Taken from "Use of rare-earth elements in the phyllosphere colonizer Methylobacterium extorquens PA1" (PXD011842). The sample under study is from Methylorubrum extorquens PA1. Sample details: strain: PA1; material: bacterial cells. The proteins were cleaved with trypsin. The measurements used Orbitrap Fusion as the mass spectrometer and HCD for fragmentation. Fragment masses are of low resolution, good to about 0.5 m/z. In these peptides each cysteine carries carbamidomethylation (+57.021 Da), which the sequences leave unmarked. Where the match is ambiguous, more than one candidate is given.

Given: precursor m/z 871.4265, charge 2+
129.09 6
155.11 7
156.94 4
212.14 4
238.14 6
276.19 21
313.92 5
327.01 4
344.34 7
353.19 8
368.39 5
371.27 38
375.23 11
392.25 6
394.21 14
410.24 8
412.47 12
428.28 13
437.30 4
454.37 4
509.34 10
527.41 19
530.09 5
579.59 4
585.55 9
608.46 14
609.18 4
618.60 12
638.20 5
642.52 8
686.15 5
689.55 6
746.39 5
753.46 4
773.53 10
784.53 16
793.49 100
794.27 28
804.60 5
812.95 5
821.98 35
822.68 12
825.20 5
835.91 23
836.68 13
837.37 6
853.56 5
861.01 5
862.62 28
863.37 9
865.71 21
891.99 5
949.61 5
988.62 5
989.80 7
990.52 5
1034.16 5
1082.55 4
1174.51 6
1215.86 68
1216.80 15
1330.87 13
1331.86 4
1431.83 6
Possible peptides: {"VGPGTDPESEMGPLVTR": 0.99}
Mods: none; Chemical formula: C73H120N20O27S; Theoretical neutral mass: 1740.8352 Da; Precursor error: +1.8 ppm; Bonds covered: 11 of 16
Peak labels:
793.49	y15^2
1215.86	y11
821.98	y16^2
862.62	precursor-H2O^2
276.19	y2
527.41	b6
784.53	y15-H2O^2
1216.80	y11+i
394.21	b5-H2O
608.46	y11^2
1330.87	y12
412.47	b5
375.23	y3
509.34	b6-H2O
773.53	y7
585.55	y5
642.52	y6
989.80	y9
1431.83	y13
1331.86	y12+i
1082.55	b11-H2O
753.46	b8